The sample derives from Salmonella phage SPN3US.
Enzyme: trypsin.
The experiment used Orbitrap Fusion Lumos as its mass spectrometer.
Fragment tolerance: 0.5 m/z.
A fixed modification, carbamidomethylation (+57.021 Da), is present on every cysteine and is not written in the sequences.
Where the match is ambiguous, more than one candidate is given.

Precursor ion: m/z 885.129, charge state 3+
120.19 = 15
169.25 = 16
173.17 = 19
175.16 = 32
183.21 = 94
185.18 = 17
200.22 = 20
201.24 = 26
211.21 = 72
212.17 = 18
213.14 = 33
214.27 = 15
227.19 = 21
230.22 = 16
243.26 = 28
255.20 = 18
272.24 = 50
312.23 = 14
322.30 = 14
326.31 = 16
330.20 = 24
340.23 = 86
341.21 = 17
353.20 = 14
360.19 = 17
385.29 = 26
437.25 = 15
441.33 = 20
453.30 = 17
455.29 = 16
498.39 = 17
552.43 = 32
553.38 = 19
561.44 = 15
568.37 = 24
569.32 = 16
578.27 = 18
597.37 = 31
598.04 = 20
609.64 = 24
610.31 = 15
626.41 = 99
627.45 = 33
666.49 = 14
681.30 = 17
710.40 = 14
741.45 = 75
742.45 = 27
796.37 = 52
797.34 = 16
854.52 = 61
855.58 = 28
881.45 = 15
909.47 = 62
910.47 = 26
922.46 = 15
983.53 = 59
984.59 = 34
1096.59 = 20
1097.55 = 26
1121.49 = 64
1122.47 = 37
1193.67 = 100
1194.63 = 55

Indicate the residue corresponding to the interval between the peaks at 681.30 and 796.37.
The gap is 115.07, which matches aspartate (D), residue mass 115.03.

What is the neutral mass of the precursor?
Applying (m/z − 1.00728) × 3 yields 2652.365 Da.

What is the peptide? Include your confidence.
AQCLAHDLPDPLEPLEIDGALLPR
Probability correct: 99%

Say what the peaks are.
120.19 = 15 [?]
169.25 = 16 [?]
173.17 = 19 [?]
175.16 = 32 [y1]
183.21 = 94 [?]
185.18 = 17 [?]
200.22 = 20 [b2]
201.24 = 26 [?]
211.21 = 72 [?]
212.17 = 18 [?]
213.14 = 33 [?]
214.27 = 15 [?]
227.19 = 21 [?]
230.22 = 16 [?]
243.26 = 28 [?]
255.20 = 18 [y2-NH3]
272.24 = 50 [y2]
312.23 = 14 [?]
322.30 = 14 [?]
326.31 = 16 [?]
330.20 = 24 [?]
340.23 = 86 [?]
341.21 = 17 [?]
353.20 = 14 [?]
360.19 = 17 [b3]
385.29 = 26 [y3]
437.25 = 15 [?]
441.33 = 20 [?]
453.30 = 17 [?]
455.29 = 16 [b8(2+) or b4-H2O]
498.39 = 17 [y4]
552.43 = 32 [?]
553.38 = 19 [?]
561.44 = 15 [b10(2+)]
568.37 = 24 [?]
569.32 = 16 [?]
578.27 = 18 [?]
597.37 = 31 [y11(2+)]
598.04 = 20 [?]
609.64 = 24 [?]
610.31 = 15 [?]
626.41 = 99 [y6]
627.45 = 33 [y6 iso1]
666.49 = 14 [b12(2+)]
681.30 = 17 [b6]
710.40 = 14 [?]
741.45 = 75 [y7]
742.45 = 27 [y7 iso1]
796.37 = 52 [b7]
797.34 = 16 [b7 iso1]
854.52 = 61 [y8]
855.58 = 28 [y8 iso1]
881.45 = 15 [a8]
909.47 = 62 [b8]
910.47 = 26 [b8 iso1]
922.46 = 15 [?]
983.53 = 59 [y9]
984.59 = 34 [y9 iso1]
1096.59 = 20 [y10]
1097.55 = 26 [?]
1121.49 = 64 [b10]
1122.47 = 37 [b10 iso1]
1193.67 = 100 [y11]
1194.63 = 55 [y11 iso1]